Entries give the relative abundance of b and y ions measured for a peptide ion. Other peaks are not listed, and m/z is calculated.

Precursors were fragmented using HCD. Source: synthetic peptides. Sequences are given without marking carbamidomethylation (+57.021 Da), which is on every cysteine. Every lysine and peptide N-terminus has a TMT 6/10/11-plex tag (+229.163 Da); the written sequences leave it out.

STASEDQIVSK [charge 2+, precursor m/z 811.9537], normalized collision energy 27
(1306.705,7) = y10
(1247.632,11) = b10
(1205.657,9) = y9
(1160.600,31) = b9
(1134.620,18) = y8
(1061.531,27) = b8
(948.447,17) = b7
(918.546,21) = y6
(820.389,100) = b6
(705.362,23) = b5
(675.460,16) = y4
(576.319,10) = b4
(562.376,41) = y3
(489.287,25) = b3
(463.308,66) = y2
(418.250,13) = b2
(376.276,28) = y1
(317.202,20) = b1

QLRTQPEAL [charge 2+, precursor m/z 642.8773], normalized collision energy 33
(1153.653,1) = b8
(1082.616,5) = b7
(927.526,8) = y8
(856.520,11) = b5
(814.442,4) = y7
(728.462,4) = b4
(627.414,5) = b3
(577.330,54) = b8²⁺
(557.293,1) = y5
(541.811,100) = b7²⁺
(477.290,8) = b6²⁺
(471.313,6) = b2
(429.234,26) = y4
(428.764,30) = b5²⁺
(364.734,6) = b4²⁺
(358.229,15) = b1
(332.182,1) = y3
(203.139,11) = y2
(132.102,6) = y1

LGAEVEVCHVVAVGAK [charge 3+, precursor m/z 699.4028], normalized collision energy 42
(1087.566,32) = b8
(1009.636,1) = y8
(927.535,44) = b7
(872.577,8) = y7
(828.466,100) = b6
(773.508,39) = y6
(711.884,1) = b11²⁺
(699.424,47) = b5
(674.440,40) = y5
(662.350,3) = b10²⁺
(612.816,16) = b9²⁺
(603.403,33) = y4
(600.355,65) = b4
(504.334,64) = y3
(471.313,15) = b3
(447.313,17) = y2
(400.276,7) = b2
(376.276,39) = y1
(343.254,12) = b1

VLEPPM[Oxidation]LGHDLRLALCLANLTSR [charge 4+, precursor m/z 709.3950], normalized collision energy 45
(1231.683,7) = y11
(1118.599,8) = y10
(1047.562,6) = y9
(1025.590,2) = b7
(962.033,5) = y17²⁺
(934.477,9) = y8
(912.506,2) = b6
(905.491,8) = y16²⁺
(876.981,2) = y15²⁺
(808.451,5) = y14²⁺
(774.447,7) = y7
(765.471,1) = b5
(750.938,24) = y13²⁺
(694.396,2) = y12²⁺
(668.418,14) = b4
(667.852,1) = b10²⁺
(661.363,13) = y6
(590.326,9) = y5
(571.365,100) = b3
(476.283,5) = y4
(442.323,40) = b2
(363.199,6) = y3
(329.239,30) = b1
(262.151,4) = y2
(175.119,13) = y1